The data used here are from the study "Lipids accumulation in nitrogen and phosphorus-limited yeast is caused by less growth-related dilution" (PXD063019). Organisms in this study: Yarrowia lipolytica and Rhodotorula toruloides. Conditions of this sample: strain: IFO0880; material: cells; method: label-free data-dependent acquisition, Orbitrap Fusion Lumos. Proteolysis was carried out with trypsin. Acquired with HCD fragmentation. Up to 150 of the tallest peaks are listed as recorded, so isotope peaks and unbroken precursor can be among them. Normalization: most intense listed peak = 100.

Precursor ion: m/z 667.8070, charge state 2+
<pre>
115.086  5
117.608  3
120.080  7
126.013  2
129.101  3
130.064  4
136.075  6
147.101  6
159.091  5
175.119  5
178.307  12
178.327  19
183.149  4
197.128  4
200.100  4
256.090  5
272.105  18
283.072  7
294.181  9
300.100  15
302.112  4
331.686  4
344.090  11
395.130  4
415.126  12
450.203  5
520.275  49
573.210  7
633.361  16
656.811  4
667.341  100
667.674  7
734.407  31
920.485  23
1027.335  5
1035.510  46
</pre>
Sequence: AC[+125.0477]DWTLPEFK
ID confidence: confident, 99%
Mods: N-ethylmaleimide on C2; Share of listed intensity explained: 53%; Measured neutral mass: 1333.599 Da; Termini: one end was not made by the enzyme; Residues whose order the peaks leave open: A1-C2, P7-E8, F9-K10
Labelled peaks:
imm F	120.080
y1-H2O	129.101
imm W	159.091
a2	272.105
y2	294.181
b2	300.100
int DW	302.112
int C[+125.0477]D	344.090
b3	415.126
y4	520.275
y5	633.361
y6	734.407
y7	920.485
y8	1035.510